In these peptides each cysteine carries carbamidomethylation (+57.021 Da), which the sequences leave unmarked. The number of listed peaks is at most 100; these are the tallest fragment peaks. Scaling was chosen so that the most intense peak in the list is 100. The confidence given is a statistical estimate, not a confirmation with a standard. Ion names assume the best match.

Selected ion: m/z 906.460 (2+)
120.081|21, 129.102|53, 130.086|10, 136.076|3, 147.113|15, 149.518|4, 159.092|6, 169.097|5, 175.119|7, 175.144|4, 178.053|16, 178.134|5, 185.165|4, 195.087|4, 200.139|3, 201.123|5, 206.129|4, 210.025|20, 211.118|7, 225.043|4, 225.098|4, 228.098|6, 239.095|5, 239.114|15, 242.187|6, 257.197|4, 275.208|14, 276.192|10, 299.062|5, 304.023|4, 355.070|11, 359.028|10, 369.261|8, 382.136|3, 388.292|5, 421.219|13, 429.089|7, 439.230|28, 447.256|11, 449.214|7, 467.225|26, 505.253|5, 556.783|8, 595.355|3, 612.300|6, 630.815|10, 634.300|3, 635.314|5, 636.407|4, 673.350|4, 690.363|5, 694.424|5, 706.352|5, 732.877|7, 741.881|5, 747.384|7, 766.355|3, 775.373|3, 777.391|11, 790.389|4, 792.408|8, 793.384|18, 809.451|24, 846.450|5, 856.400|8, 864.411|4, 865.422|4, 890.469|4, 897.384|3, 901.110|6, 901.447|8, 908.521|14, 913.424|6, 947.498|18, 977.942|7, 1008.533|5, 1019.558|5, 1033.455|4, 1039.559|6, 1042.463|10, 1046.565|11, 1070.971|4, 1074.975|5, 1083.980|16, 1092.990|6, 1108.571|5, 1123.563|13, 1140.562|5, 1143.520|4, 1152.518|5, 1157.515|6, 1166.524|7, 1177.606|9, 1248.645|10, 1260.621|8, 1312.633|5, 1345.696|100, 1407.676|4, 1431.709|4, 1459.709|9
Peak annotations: y1+ 175.119; a2+ 201.123; a4+ 439.230; b4-H2O+ 449.214; b4+ 467.225; y5+ 505.253; y6+ 634.300; b6+ 635.314; y13++ 673.350; y14-H2O++ 732.877; y14++ 741.881; y7+ 747.384; b7+ 766.355; y15++ 792.408; y8+ 846.450; b8+ 865.422; y9+ 947.498; y10+ 1046.565; y11+ 1177.606; y12+ 1248.645; y13+ 1345.696
Proposed peptide: LDTHPAMVTVLEMGAAR [secure]
Modifications: none
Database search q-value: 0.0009
Protein match: Heat shock protein 75 kDa, mitochondrial (TRAP1, Q12931)
Measured neutral mass: 1810.905 Da

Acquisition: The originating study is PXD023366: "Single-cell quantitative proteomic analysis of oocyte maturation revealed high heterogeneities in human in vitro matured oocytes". The sample derives from Homo sapiens. Conditions of this sample: material: oocyte (single cell); time: germinal vesicle stage; treatment: none (immature). The protein sample was treated with trypsin for digestion. Setup: Q Exactive HF, HCD.